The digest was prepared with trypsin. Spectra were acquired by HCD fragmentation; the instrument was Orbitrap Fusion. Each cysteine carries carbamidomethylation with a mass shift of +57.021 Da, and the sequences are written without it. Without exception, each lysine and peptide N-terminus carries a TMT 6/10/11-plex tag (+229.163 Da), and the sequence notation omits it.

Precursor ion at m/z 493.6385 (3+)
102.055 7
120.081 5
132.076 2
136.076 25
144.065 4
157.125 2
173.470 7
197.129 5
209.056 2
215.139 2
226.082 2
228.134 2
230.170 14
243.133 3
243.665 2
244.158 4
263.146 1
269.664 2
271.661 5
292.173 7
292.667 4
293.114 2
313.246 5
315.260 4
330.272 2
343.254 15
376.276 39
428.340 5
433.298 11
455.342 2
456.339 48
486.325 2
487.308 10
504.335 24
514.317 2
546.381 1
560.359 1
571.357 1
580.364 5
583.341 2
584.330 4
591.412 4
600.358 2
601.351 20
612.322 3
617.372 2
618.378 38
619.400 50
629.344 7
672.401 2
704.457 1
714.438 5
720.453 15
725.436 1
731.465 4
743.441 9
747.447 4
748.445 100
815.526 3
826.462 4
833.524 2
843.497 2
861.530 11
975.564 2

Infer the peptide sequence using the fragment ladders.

The precursor's neutral mass is 1477.894 Da, given m/z 493.6385 and charge 3+.

y fragments, read from the C-terminus, starting with one water and one proton (19.018):
y1 376.276: +357.258 = K(+229.16)
y2 504.335: +128.059 = Q
y3 618.378: +114.043 = N
y4 731.465: +113.087 = L/I
From the final y ion to the whole peptide (MH+): 747.44 = a stretch of undetermined residues

We read the b series from the N-terminus, starting from a proton (1.007):
b1 343.254: +342.247 = L/I with the terminal +229.16
b2 456.339: +113.085 = L/I
b3 619.400: +163.061 = Y
b4 748.445: +129.045 = E
b5 861.530: +113.085 = L/I
b6 975.564: +114.034 = N
Between the last b ion and the whole peptide (MH+ - H2O): 485.33 = a gap consistent with K(+229.16) + Q

The match is the peptide LIYEINQK. Its calculated mass is 1477.891 Da. The steps do not tell L from I, so the letters chosen there are not shown by the ladders.

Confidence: almost certain, 99%
Peak identities:
y1 +K	376.276
y2 +Q	504.335
y3 +N	618.378
y4 +I	731.465
b1 +L	343.254
b2 +I	456.339
b3 +Y	619.400
b4 +E	748.445
b5 +I	861.530
b6 +N	975.564
y2-H2O	486.325
y2-NH3	487.308
y2-NH3^2+	244.158
y3-NH3	601.351
y4-NH3	714.438
a1	315.260
a2	428.340
a3	591.412
a4	720.453
internal EI-CO	215.139
internal IN	228.134
internal EI	243.133
internal YE	293.114
Imm-E	102.055
Imm-Y	136.076
cleaved tag	230.170